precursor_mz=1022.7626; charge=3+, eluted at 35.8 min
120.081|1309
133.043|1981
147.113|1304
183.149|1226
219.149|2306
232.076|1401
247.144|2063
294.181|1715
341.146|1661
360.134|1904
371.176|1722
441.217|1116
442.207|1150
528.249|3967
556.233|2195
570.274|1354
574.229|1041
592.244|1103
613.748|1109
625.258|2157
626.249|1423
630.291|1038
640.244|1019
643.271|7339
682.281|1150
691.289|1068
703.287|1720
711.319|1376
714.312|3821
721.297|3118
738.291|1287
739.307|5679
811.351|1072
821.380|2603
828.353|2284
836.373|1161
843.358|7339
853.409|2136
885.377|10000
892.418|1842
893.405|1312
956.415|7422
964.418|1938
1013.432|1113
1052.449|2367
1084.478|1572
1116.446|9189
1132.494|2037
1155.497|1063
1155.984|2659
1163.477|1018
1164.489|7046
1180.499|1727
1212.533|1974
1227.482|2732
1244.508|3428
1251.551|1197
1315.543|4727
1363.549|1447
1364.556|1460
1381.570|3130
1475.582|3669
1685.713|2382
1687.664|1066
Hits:
1. VFSSSC[Carbamidomethyl]APGADTNSPLC[Carbamidomethyl]AQC[Carbamidomethyl]AGNADSM[Oxidation]FK: 0.99
Modifications: carbamidomethylation on C6, carbamidomethylation on C17, carbamidomethylation on C20 and oxidation on M27 | Elemental formula: C124H192N36O47S4 | Monoisotopic mass: 3065.2623 Da | Precursor mass error: +1.2 ppm | Share of listed intensity explained: 84% | Measured neutral mass: 3065.266 Da
Fragment matches: {"120.081": "imm F", "133.043": "imm C(cam)", "147.113": "y1", "219.149": "a2", "232.076": "int(C[Carbamidomethyl]A)", "247.144": "b2", "294.181": "y2", "341.146": "int(PGAD)", "360.134": "int(C[Carbamidomethyl]AQ)", "371.176": "int(PLC[Carbamidomethyl])", "441.217": "y3", "528.249": "y4", "556.233": "int(PGADTN)", "570.274": "int(PLC[Carbamidomethyl]AQ)", "613.748": "y11-H2O²⁺", "626.249": "y5-NH3", "643.271": "y5", "711.319": "a7", "714.312": "y6", "721.297": "b7-H2O", "738.291": "y13²⁺", "739.307": "b7", "821.380": "y8-CH4SO", "828.353": "y7", "843.358": "y15²⁺", "885.377": "y8", "892.418": "y9-CH4SO", "956.415": "y9", "964.418": "b10", "1052.449": "y10-CH4SO", "1116.446": "y10", "1132.494": "y22-CH4SO²⁺", "1155.984": "y22-NH3²⁺", "1164.489": "y22²⁺", "1180.499": "b12", "1227.482": "y11-NH3", "1244.508": "y11", "1251.551": "y12-CH4SO", "1315.543": "y12", "1363.549": "b14-H2O", "1364.556": "b14-H2O 13C", "1381.570": "b14", "1475.582": "y13", "1685.713": "y15"}

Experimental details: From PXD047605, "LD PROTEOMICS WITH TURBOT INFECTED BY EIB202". Source organism: Scophthalmus maximus. The sample: material: liver lipid droplets; time: 48 hours post-injection; treatment: PBS injection (control). Proteins were subjected to digestion with trypsin. MS instrument: Q Exactive HF | fragmentation: HCD.